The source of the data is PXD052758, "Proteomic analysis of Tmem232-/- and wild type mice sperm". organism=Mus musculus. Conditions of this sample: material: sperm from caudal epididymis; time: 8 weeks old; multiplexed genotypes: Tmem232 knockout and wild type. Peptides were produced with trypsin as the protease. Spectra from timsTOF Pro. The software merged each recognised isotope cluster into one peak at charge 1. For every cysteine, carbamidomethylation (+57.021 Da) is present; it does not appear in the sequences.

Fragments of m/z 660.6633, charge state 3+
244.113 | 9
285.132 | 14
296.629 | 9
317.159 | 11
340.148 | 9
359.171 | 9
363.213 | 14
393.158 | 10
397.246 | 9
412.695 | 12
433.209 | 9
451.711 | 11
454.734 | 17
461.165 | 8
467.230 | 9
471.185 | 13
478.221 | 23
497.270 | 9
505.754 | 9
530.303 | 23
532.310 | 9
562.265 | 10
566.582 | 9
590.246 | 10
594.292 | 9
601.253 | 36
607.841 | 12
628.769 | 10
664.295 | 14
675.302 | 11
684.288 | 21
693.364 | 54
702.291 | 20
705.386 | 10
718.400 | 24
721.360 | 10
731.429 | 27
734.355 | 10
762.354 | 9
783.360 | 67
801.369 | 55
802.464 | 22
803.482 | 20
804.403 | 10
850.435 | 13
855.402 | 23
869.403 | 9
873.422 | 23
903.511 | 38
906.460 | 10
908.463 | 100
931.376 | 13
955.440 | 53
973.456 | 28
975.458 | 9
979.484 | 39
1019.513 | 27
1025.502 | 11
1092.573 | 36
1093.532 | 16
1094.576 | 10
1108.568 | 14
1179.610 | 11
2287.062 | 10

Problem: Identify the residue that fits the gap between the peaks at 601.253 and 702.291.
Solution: The match is threonine (T): gap 101.038, residue mass 101.048.

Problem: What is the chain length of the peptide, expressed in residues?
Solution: It contains 17 residues.

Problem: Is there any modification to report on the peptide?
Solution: No, none.

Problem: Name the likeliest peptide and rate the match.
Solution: NMFHATVATVSQYFHVK
Confidence in the match: 99%

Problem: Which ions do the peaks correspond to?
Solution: 285.13 FH internal, 393.16 b3, 454.73 y7^2+, 478.22 b9-18^2+, 530.30 y4, 601.25 b5, 684.29 b6-18, 693.36 y5, 702.29 b6, 783.36 b7-18, 801.37 b7, 804.40 y6-17, 908.46 y7, 955.44 b9-18, 973.46 b9, 1108.57 y9, 1179.61 y10

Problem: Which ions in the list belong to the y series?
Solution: y4, y5, y7, y9 and y10.

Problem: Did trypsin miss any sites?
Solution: No missed cleavages.

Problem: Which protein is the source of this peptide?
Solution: Myeloid cell nuclear differentiation antigen-like protein (Mndal, D0QMC3), residues 337 to 353; number of other genes with the same peptide: 3.